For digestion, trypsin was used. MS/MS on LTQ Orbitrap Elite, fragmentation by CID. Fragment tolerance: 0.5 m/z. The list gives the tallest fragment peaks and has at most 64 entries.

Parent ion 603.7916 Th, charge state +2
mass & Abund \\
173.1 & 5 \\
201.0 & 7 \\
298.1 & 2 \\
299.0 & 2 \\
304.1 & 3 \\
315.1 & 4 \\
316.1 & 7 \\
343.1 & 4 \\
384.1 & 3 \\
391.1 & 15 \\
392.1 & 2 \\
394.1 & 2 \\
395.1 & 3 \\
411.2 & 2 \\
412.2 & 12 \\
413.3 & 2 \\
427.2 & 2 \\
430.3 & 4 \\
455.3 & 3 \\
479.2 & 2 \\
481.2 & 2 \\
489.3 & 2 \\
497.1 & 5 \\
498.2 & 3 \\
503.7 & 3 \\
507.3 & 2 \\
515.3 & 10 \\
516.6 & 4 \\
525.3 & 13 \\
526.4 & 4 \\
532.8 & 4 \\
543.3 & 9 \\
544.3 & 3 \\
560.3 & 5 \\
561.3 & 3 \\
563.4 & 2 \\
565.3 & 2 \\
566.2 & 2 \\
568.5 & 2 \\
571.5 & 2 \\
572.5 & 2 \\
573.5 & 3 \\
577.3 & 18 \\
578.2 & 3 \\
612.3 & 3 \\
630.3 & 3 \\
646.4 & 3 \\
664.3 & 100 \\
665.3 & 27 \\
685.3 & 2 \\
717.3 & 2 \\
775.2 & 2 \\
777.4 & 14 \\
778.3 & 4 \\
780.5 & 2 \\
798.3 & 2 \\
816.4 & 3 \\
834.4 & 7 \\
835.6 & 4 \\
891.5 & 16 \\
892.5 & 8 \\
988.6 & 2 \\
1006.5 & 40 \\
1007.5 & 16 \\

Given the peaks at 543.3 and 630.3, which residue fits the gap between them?
With a residue mass of 87.0, serine (S) matches the gap of 87.0.

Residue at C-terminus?
The residue is arginine (R).

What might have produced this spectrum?
#1 SLDGGISWSER [confident]

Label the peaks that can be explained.
| m/z | ion |
|---|---|
| 304.1 | y2 +ER |
| 391.1 | y3 +S |
| 577.3 | y4 +W |
| 664.3 | y5 +S |
| 777.4 | y6 +I |
| 834.4 | y7 +G |
| 891.5 | y8 +G |
| 1006.5 | y9 +D |
| 503.7 | y9 2+ |
| 201.0 | b2 +SL |
| 316.1 | b3 +D |
| 430.3 | b5 +GG |
| 543.3 | b6 +I |
| 630.3 | b7 +S |
| 646.4 | y5-H2O |
| 298.1 | b3-H2O |
| 412.2 | b5-H2O |
| 525.3 | b6-H2O |
| 612.3 | b7-H2O |
| 798.3 | b8-H2O |
| 173.1 | a2 |
| 515.3 | a6 |
| 392.1 | y3 M+1 |
| 413.3 | b5-H2O M+1 |
| 526.4 | b6-H2O M+1 |
| 544.3 | b6 M+1 |
| 578.2 | y4 M+1 |
| 665.3 | y5 M+1 |
| 778.3 | y6 M+1 |
| 892.5 | y8 M+1 |
| 1007.5 | y9 M+1 |

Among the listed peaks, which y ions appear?
y2, y3, y4, y5, y6, y7, y8 and y9.

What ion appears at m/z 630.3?
m/z 630.3 is labelled b7, which refers to the first 7 residues (SLDGGIS), charge 1+.

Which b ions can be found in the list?
b2, b3, b5, b6 and b7.

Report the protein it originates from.
Sialidase domain-containing protein (CFC21_016561, A0A9R1J1L6, Triticum aestivum), residues 197 to 207; number of other genes with the same peptide: 3.